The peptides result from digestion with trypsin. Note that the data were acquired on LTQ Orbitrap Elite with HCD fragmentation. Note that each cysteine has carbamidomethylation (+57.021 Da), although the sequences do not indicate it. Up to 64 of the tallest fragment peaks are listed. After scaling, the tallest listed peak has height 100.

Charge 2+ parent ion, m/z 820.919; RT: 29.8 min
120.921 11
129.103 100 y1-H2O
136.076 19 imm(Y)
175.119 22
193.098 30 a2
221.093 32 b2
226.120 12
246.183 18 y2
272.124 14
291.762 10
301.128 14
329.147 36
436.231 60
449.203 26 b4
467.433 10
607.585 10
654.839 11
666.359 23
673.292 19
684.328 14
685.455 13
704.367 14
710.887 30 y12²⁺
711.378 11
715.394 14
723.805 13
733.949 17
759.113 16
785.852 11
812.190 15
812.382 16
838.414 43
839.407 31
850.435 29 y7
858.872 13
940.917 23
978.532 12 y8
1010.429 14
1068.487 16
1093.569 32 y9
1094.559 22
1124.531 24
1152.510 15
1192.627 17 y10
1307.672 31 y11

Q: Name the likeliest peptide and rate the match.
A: GYIDVDKFQNTNVK
P(correct): 99%

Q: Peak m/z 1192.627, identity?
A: Ion y10 is the peak at m/z 1192.627: the last 10 residues (VDKFQNTNVK), charge 1+.

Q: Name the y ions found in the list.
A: y2, y7, y8, y9, y10, y11 and y12.

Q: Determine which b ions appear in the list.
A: b2 and b4.